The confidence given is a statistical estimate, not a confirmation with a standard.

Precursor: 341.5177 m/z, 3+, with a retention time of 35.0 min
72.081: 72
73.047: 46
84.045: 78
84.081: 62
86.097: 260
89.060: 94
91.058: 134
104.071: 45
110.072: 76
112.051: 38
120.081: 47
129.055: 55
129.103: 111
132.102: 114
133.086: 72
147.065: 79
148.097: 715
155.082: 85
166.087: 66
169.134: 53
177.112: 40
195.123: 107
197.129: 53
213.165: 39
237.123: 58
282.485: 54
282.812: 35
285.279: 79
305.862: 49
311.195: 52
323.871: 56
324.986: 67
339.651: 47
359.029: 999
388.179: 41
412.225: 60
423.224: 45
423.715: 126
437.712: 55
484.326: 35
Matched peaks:
| m/z | ion |
|---|---|
| 72.081 | imm(V) |
| 84.045 | imm(Q-NH3) |
| 86.097 | imm(L/I) |
| 110.072 | imm(H) |
| 132.102 | y1 |
| 311.195 | y5 2+ |
| 339.651 | b6-NH3 2+ |
| 388.179 | b7-NH3 2+ |
| 412.225 | y7 2+ |
| 437.712 | b8-NH3 2+ |
| 484.326 | y4 |
Best candidate: QASDHRPVL, very strong
Elemental formula: C43H71N15O14; Precursor mass error: +0.8 ppm; Matched intensity: 20%; Bonds covered: 4 of 8; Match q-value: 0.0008; Protein's organism: Homo sapiens; Precursor neutral mass: 1021.531 Da; Residues whose order the peaks leave open: Q1-A2, S3-D4, R6-V8

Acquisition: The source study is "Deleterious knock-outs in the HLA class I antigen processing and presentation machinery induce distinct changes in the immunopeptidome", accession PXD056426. The sample was prepared from Homo sapiens. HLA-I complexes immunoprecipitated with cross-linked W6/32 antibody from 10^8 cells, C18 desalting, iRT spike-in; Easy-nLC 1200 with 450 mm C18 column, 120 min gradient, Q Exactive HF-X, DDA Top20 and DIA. Note that the peptides were measured with no protease digestion. MS2 fragmentation method: HCD.